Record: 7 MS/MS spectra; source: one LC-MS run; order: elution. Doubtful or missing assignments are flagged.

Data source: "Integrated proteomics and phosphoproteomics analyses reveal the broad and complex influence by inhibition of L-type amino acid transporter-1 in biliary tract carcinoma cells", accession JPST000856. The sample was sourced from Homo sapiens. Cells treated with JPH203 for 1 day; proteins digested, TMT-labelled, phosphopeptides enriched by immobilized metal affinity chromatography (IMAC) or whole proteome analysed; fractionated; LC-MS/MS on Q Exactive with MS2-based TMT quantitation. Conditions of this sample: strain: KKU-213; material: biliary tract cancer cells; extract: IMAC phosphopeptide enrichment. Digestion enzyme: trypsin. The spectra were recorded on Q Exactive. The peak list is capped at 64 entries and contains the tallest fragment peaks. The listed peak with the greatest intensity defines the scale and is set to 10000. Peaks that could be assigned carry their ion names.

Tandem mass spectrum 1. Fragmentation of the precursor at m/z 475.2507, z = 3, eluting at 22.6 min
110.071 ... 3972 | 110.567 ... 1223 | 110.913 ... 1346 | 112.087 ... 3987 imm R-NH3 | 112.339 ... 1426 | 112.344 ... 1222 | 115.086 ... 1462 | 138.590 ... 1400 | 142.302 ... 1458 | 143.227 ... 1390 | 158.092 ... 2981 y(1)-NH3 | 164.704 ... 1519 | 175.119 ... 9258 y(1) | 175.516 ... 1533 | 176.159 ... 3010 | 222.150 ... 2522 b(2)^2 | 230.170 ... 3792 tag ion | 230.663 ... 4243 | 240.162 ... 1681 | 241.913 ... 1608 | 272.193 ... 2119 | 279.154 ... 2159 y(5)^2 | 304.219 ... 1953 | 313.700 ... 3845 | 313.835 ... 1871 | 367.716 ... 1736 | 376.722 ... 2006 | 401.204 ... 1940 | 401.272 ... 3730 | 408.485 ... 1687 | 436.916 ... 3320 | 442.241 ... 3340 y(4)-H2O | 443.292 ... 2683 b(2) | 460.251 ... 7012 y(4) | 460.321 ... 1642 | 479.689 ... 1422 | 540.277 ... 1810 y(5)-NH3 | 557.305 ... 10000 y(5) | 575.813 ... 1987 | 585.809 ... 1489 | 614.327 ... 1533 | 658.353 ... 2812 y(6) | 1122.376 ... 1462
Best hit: (+229.16)-GRS(+79.97)RTPPTSR
Est. probability: 0.55
Also possible: (+229.16)-GRSRT(+79.97)PPTSR (confidence 0.45)

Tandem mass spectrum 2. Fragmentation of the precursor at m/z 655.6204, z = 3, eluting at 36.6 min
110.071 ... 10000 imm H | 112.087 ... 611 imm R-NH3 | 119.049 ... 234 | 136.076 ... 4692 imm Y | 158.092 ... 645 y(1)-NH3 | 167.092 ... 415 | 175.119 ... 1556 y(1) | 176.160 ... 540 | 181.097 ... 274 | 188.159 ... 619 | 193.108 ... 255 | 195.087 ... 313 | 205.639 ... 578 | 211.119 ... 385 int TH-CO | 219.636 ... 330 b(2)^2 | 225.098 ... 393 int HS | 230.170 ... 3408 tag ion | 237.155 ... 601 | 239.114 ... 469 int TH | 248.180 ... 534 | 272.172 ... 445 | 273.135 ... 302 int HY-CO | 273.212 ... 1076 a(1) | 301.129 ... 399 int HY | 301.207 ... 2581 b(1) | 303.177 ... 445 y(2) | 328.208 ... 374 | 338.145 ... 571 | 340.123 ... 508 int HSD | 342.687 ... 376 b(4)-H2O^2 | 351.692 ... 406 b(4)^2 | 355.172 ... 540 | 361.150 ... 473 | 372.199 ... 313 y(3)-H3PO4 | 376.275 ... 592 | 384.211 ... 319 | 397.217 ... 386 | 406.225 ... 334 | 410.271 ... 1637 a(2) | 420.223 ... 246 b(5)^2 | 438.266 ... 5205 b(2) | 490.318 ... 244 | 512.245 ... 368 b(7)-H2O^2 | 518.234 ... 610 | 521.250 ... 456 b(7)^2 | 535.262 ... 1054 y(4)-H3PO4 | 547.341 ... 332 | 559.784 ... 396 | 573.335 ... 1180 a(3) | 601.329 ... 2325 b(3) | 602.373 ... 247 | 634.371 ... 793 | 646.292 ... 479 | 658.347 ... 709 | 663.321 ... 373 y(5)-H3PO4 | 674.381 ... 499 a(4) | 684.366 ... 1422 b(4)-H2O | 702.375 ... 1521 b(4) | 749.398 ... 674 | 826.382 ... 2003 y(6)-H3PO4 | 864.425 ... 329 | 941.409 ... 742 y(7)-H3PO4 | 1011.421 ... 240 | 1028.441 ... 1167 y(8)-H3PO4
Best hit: (+229.16)-AHYTHSDYQYS(+79.97)QR
Est. probability: 0.99
PTMs: a TMT 6/10/11-plex tag on the N-terminus and phosphorylation on S11
Mass error: -1.2 ppm
Bond coverage: 8 of 12

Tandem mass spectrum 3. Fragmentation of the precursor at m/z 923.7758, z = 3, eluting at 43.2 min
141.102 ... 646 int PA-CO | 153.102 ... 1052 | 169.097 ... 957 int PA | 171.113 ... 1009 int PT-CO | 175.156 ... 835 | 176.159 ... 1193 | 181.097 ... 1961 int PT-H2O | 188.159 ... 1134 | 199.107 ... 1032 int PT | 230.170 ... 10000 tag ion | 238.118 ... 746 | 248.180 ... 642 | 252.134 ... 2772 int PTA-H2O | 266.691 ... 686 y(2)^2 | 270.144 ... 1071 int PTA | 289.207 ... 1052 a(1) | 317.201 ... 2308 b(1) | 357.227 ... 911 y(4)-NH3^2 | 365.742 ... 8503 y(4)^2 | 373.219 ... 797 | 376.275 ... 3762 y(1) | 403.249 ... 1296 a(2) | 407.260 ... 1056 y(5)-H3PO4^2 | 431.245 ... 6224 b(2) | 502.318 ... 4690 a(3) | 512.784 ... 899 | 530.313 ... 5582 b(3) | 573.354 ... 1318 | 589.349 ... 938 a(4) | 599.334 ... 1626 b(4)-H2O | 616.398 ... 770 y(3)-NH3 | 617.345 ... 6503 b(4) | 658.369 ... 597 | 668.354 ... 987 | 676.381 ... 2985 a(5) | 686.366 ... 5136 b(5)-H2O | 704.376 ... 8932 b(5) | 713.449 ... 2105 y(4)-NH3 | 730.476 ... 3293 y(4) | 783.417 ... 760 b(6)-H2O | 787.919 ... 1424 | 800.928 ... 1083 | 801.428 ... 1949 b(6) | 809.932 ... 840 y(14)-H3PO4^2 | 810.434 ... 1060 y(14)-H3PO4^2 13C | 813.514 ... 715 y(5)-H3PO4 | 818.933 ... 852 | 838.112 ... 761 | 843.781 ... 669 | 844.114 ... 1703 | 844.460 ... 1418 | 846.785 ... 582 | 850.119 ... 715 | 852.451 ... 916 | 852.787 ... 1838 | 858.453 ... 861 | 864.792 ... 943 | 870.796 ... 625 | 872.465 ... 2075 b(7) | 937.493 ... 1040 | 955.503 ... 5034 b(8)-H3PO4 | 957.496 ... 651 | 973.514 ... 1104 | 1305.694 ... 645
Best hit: (+229.16)-SNVSSPAT(+79.97)PTASSSSSTT(+79.97)PTRK(+229.16)
Est. probability: 0.40
Also possible: (+229.16)-SNVSSPATPTASSSSST(+79.97)T(+79.97)PTRK(+229.16) (confidence 0.10); (+229.16)-SNVSSPATPTASSSS(+79.97)STT(+79.97)PTRK(+229.16) (confidence 0.10); (+229.16)-SNVSSPATPTASS(+79.97)SSSTT(+79.97)PTRK(+229.16) (confidence 0.05); anything else (confidence 0.35)

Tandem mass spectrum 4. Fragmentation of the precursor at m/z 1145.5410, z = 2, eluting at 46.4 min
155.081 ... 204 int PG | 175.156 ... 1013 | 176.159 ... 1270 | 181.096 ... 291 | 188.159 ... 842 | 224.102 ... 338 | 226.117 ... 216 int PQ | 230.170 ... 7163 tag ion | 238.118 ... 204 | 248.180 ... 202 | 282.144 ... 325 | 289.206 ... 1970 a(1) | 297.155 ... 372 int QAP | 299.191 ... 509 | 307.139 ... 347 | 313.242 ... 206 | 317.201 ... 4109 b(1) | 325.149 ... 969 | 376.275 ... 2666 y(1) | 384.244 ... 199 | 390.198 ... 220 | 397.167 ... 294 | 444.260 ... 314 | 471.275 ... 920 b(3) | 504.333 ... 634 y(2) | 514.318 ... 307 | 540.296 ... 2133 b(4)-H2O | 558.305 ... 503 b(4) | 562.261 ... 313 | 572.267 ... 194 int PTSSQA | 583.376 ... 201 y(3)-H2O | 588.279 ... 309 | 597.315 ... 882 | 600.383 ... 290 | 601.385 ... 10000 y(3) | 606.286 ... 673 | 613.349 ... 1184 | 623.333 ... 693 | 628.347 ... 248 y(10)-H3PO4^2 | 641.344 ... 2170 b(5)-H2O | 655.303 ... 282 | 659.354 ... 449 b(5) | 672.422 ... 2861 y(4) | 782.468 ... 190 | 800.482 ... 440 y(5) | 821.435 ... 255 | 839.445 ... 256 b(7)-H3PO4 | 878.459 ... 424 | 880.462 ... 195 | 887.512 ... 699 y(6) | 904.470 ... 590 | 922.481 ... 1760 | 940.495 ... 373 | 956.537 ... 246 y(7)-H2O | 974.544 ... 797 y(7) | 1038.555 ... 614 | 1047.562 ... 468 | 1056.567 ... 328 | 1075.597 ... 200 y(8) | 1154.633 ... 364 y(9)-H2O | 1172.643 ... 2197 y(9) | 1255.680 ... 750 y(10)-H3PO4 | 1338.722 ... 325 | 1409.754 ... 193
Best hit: (+229.16)-SPGSTPT(+79.97)T(+79.97)PTSSQAPQK(+229.16)
Est. probability: 0.70
Also possible: (+229.16)-SPGST(+79.97)PTT(+79.97)PTSSQAPQK(+229.16) (confidence 0.25)

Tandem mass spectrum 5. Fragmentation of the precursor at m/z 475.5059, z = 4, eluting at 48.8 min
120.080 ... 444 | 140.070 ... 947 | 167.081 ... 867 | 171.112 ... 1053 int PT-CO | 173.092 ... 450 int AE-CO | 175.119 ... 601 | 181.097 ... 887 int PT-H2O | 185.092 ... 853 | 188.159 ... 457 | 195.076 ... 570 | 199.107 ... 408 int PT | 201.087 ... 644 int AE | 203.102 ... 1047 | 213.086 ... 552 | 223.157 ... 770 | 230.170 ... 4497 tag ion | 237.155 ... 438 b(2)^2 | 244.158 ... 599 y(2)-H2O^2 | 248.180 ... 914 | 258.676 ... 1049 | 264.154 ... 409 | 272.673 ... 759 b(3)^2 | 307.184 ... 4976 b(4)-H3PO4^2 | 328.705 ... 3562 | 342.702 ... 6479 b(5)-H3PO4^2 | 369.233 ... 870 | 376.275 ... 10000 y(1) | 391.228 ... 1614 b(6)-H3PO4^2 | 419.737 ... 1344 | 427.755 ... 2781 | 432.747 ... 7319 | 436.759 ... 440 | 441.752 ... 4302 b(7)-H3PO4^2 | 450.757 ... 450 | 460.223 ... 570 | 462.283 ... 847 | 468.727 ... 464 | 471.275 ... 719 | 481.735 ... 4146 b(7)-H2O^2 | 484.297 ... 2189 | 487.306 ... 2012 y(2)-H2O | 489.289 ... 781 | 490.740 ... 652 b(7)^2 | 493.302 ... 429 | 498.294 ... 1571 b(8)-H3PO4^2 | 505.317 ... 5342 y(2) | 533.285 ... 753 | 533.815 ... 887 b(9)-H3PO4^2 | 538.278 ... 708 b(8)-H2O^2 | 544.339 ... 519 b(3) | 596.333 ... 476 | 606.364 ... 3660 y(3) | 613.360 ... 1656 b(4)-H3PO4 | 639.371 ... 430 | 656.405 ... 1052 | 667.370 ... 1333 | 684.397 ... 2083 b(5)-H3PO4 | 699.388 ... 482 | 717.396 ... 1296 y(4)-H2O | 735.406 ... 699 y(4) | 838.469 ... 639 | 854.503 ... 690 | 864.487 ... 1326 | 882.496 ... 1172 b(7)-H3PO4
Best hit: (+229.16)-RSAS(+79.97)APTLAETEK(+229.16)
Est. probability: 0.99
PTMs: a TMT 6/10/11-plex tag on the N-terminus, phosphorylation on S4 and a TMT 6/10/11-plex tag on K13
Mass error: +1.5 ppm
Bond coverage: 7 of 12

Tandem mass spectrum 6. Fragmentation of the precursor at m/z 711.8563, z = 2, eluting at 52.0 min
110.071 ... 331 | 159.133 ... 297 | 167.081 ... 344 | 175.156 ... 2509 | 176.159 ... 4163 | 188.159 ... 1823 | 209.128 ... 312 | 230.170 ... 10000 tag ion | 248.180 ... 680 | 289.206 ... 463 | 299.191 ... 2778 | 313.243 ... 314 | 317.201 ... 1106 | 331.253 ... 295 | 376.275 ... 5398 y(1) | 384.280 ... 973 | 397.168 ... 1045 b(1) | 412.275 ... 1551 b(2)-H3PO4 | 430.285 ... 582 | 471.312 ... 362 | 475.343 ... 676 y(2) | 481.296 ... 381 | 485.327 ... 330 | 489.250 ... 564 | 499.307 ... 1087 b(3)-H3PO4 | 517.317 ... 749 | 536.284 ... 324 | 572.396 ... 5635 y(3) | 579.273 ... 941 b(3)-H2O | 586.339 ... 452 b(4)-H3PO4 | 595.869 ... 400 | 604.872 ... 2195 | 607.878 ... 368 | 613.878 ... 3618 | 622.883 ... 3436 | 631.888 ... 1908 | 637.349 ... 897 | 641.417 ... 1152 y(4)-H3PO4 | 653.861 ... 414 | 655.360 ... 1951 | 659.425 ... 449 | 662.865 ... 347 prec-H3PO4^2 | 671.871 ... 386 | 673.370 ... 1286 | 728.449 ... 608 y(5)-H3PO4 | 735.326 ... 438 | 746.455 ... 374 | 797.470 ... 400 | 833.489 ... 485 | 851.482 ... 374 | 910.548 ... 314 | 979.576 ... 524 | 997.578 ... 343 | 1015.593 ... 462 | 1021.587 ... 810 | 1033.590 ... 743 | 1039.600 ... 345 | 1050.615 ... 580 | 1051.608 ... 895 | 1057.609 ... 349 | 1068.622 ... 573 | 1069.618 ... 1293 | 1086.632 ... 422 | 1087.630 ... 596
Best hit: (+229.16)-S(+79.97)LSSS(+79.97)PVK(+229.16)
Est. probability: 0.45
Also possible: (+229.16)-SLS(+79.97)SS(+79.97)PVK(+229.16) (confidence 0.30); (+229.16)-SLSS(+79.97)S(+79.97)PVK(+229.16) (confidence 0.10)

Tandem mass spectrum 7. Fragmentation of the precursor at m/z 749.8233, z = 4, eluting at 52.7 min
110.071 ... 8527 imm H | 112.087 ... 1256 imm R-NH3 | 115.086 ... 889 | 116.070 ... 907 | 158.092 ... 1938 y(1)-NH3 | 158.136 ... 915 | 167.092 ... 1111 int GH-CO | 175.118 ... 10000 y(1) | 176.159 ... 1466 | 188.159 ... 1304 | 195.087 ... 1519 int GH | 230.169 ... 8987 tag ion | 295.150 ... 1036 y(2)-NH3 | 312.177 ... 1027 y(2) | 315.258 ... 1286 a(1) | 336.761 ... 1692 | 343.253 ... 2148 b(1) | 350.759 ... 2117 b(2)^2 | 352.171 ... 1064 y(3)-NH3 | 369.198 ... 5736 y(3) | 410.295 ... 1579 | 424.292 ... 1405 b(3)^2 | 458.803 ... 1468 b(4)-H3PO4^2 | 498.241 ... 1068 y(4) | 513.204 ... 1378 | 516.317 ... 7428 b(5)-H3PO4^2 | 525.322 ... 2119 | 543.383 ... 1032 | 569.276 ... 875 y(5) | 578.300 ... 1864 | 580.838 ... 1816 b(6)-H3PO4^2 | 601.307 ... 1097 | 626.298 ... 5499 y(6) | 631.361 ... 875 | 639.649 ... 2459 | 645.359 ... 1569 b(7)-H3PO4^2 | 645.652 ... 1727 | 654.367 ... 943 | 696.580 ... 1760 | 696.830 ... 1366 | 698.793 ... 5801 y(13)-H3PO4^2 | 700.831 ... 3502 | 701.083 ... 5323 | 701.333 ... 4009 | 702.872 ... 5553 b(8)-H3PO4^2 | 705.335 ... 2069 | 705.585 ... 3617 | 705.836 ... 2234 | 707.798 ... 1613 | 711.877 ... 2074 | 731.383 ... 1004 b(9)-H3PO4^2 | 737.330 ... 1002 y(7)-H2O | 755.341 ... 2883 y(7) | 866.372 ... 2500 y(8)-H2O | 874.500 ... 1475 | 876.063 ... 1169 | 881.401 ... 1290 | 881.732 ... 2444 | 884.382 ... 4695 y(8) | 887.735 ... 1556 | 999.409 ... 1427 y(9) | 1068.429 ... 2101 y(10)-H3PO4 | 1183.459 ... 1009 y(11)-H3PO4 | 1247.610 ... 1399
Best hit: (+229.16)-LK(+229.16)FS(+79.97)DEEDGRDS(+79.97)DEEGAEGHR
Est. probability: 0.99
PTMs: a TMT 6/10/11-plex tag on the N-terminus, a TMT 6/10/11-plex tag on K2, phosphorylation on S4 and phosphorylation on S12
Mass error: +0.0 ppm
Bond coverage: 12 of 20